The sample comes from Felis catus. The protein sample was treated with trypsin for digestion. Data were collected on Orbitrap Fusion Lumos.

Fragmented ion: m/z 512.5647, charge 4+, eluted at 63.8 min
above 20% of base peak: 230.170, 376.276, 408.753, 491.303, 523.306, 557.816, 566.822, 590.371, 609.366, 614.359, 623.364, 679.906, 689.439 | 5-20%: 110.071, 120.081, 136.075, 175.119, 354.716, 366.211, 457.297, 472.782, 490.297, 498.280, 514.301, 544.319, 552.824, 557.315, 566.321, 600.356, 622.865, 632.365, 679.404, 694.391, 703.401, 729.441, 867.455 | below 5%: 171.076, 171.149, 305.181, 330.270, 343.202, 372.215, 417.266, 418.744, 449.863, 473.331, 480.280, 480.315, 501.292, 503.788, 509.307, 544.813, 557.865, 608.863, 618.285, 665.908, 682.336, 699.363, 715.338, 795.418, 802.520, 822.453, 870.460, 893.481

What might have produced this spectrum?
[+229.1629]-K[+229.1629]GGDQTSLLVVDK[+229.1629] - 99%

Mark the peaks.
y1+ 376.276, y2+ 491.303, y3+ 590.371, y4+ 689.439, y5+ 802.520, b4++ 408.753, b5++ 472.782, b6++ 523.306, b7++ 566.822, b8++ 623.364, b9++ 679.906, b10++ 729.441, b6-H2O++ 514.301, b7-H2O++ 557.816, b8-H2O++ 614.359, tag ion 230.170

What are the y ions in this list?
y1, y2, y3, y4 and y5.

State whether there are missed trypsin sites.
Number missed: 1, directly after K1.

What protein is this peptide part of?
PDZ domain-containing protein (PDZK1, A0ABI7ZKX1), residues 385 to 397.